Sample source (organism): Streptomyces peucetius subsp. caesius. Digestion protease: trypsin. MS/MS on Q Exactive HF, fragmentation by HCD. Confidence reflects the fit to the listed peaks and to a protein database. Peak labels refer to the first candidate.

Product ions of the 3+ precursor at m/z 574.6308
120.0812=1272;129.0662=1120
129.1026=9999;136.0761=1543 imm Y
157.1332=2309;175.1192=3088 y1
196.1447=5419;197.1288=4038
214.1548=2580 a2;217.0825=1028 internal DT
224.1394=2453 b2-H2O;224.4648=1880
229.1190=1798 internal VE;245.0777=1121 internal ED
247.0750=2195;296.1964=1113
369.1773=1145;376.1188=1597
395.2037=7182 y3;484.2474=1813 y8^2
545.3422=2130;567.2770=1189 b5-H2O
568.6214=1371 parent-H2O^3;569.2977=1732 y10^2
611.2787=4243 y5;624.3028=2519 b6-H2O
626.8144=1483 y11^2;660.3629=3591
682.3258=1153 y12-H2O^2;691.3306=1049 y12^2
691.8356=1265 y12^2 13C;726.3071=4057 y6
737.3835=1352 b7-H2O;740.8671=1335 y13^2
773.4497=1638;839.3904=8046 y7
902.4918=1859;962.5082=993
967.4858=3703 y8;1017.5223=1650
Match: QLVEDGIKLDTDGYR - 0.99
Modifications: none | Chemical formula: C74H120N20O27 | Theoretical neutral mass: 1720.8632 Da | Neutral mass: 1720.871 Da | Order not shown by the fragments: Q1-L2, G6-I7, T11-D12, G13-Y14
Further peaks fit a co-eluting peptide: MDELDSALVR (2+), giving b2 247.0750 | b3 376.1188 | y5 545.3422 | y7 773.4497 | y8 902.4918 | y9 1017.5223